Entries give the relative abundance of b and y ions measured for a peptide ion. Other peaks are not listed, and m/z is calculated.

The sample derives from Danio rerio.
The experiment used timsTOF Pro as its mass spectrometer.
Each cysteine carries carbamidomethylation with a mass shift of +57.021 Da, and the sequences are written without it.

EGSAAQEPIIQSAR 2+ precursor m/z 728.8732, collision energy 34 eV
274.103 24 b3+
333.188 24 y3+
345.140 13 b4+
416.178 40 b5+
461.247 27 y4+
544.236 20 b6+
574.331 20 y5+
673.279 44 b7+
687.415 16 y6+
770.332 5 b8+
784.468 100 y7+
883.416 12 b9+
913.510 35 y8+
996.500 18 b10+
1041.569 17 y9+
1112.606 8 y10+
1124.558 12 b11+
1183.643 5 y11+

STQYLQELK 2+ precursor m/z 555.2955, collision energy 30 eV
260.197 24 y2+
317.146 66 b3+
389.239 37 y3+
480.209 58 b4+
517.298 100 y4+
593.293 68 b5+
630.382 85 y5+
793.445 46 y6+
850.394 6 b7+
921.504 32 y7+
1022.552 25 y8+

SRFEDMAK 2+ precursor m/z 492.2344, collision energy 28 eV
218.150 2 y2+
244.140 10 b2+
349.190 11 y3+
391.209 4 b3+
464.217 4 y4+
520.251 10 b4+
593.260 1 y5+
635.278 100 b5+
740.328 6 y6+
766.319 26 b6+
837.356 17 b7+

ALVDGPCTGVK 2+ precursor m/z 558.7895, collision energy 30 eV
185.128 15 b2+
284.197 18 b3+
303.203 10 y3+
399.224 27 b4+
404.250 26 y4+
456.245 11 b5+
553.298 11 b6+
564.281 29 y5+
661.334 32 y6+
718.355 60 y7+
814.376 17 b8+
833.382 100 y8+
871.398 4 b9+
932.451 45 y9+
1045.535 6 y10+

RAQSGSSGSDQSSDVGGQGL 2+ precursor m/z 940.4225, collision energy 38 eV
317.182 68 y3+
356.204 40 b3+
374.203 63 y4+
431.225 44 y5+
443.236 33 b4+
500.258 56 b5+
530.293 23 y6+
587.290 31 b6+
645.320 37 y7+
674.322 45 b7+
731.343 24 b8+
732.352 62 y8+
818.375 100 b9+
819.384 57 y9+
933.402 33 b10+
947.443 10 y10+
1061.461 10 b11+
1062.470 16 y11+
1148.493 11 b12+
1149.502 11 y12+
1206.523 22 y13+
1235.525 11 b13+
1449.620 21 b15+
1506.641 38 b16+

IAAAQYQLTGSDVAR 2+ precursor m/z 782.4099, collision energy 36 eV
185.128 39 b2+
246.156 43 y2+
256.166 100 b3+
327.203 84 b4+
345.224 87 y3+
455.261 98 b5+
460.251 42 y4+
547.283 46 y5+
604.305 96 y6+
618.325 42 b6+
705.353 44 y7+
746.383 49 b7+
818.437 48 y8+
859.467 17 b8+
946.495 47 y9+
960.515 19 b9+
1017.536 44 b10+
1104.568 27 b11+
1109.559 28 y10+
1219.595 8 b12+
1237.617 9 y11+
1308.654 12 y12+
1450.729 9 y14+

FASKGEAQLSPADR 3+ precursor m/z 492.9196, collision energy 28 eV
273.138 21 y5++
290.146 3 y2+
306.145 7 b3+
346.174 16 b7++
361.183 27 y3+
410.203 17 b8++
429.227 8 y8++
434.240 18 b4+
458.236 84 y4+
491.261 15 b5+
510.261 21 b10++
545.268 100 y5+
586.307 19 y11++
620.304 27 b6+
629.823 21 y12++
658.352 59 y6+
665.341 10 y13++
691.341 47 b7+
786.410 13 y7+
819.400 19 b8+
857.448 12 y8+
932.484 18 b9+
1043.512 14 y10+

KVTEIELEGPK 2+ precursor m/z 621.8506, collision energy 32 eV
228.171 98 b2+
301.187 83 y3+
458.261 92 b4+
543.314 73 y5+
672.356 17 y6+
700.388 21 b6+
914.483 100 y8+
942.514 44 b8+
1015.531 29 y9+

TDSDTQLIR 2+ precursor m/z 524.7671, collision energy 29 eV
217.082 22 b2+
288.203 9 y2+
304.114 15 b3+
401.287 34 y3+
419.141 9 b4+
520.189 9 b5+
529.346 34 y4+
630.393 80 y5+
648.247 9 b6+
745.420 42 y6+
761.331 10 b7+
832.452 100 y7+
874.415 12 b8+
947.479 25 y8+

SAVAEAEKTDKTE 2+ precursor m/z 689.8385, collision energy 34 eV
249.108 47 y2+
258.145 100 b3+
329.182 50 b4+
377.203 51 y3+
458.225 18 b5+
492.230 32 y4+
529.262 36 b6+
593.278 49 y5+
658.304 24 b7+
721.373 27 y6+
850.415 74 y7+
887.447 18 b9+
921.452 48 y8+
1002.474 19 b10+
1050.495 34 y9+
1121.532 23 y10+
1130.569 9 b11+
1220.600 9 y11+

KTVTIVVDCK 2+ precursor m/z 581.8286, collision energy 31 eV
307.143 34 y2+
329.218 47 b3+
422.170 46 y3+
430.266 26 b4+
521.239 67 y4+
543.350 59 b5+
620.307 100 y5+
642.419 26 b6+
733.391 54 y6+
741.487 19 b7+
834.439 19 y7+
856.514 38 b8+
933.507 55 y8+
1016.544 11 b9+
1034.555 12 y9+

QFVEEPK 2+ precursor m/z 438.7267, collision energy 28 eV
244.166 45 y2+
373.208 8 y3+
375.203 47 b3+
502.251 100 y4+
504.245 42 b4+
601.319 70 y5+
633.288 31 b5+
730.341 29 b6+
748.388 18 y6+

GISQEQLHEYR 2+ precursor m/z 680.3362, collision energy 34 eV
258.145 5 b3+
338.182 52 y2+
386.203 10 b4+
467.225 100 y3+
515.246 12 b5+
604.284 71 y4+
643.305 3 b6+
717.368 25 y5+
756.389 20 b7+
845.426 36 y6+
893.448 5 b8+
974.469 20 y7+
1022.490 4 b9+
1102.528 9 y8+
1185.553 2 b10+
1189.560 17 y9+

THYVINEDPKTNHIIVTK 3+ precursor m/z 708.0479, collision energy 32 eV
239.114 49 b2+
248.160 59 y2+
347.229 100 y3+
402.177 48 b3+
460.313 51 y4+
501.246 70 b4+
573.397 26 y5+
575.851 16 y10++
599.299 64 b10++
614.330 50 b5+
728.373 11 b6+
775.373 59 b13++
811.449 23 y14++
824.499 11 y7+
860.983 68 y15++
888.457 42 b15++
925.547 75 y8+
942.515 49 y16++
972.442 14 b8+
1053.641 33 y9+
1150.694 32 y10+